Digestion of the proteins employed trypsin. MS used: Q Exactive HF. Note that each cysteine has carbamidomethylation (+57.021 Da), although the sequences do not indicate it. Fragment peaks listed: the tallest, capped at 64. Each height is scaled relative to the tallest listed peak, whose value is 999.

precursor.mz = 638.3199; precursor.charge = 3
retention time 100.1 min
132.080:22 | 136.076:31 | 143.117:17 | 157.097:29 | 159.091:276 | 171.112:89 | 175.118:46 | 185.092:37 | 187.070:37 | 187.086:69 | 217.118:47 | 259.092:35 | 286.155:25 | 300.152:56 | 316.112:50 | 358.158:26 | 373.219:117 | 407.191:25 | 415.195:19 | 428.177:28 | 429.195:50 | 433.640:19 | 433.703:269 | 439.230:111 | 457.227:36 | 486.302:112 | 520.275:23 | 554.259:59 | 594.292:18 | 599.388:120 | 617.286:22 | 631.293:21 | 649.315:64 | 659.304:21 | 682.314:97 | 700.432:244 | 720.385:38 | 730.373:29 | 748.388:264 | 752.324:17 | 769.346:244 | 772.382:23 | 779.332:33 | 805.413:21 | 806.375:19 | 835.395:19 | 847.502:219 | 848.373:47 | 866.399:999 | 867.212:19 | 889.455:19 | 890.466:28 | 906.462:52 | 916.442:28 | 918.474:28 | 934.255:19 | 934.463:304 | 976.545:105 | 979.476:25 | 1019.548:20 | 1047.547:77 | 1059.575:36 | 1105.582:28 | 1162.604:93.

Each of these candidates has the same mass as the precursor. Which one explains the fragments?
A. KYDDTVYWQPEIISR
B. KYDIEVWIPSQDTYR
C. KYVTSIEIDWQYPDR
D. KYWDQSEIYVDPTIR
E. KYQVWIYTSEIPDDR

B: KYDIEVWIPSQDTYR. Totals of matched b and y ions: 2 for A, 14 for B, 1 for C, 4 for D and 1 for E.

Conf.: 0.99
Annotation: imm. Y at 136.076; int. PS-CO at 157.097; imm. W at 159.091; y1 at 175.118; int. PS at 185.092; int. VW at 286.155; int. DIE at 358.158; b3 at 407.191; int. EVW at 415.195; int. PSQD at 428.177; y7++ at 433.703; y3 at 439.230; int. DIEV at 457.227; b4 at 520.275; y4 at 554.259; b5 at 649.315; y5 at 682.314; b6-H2O at 730.373; b6 at 748.388; y6-NH3 at 752.324; y6 at 769.346; y7 at 866.399; b7-H2O at 916.442; b7 at 934.463; y8 at 979.476; a8 at 1019.548; b8 at 1047.547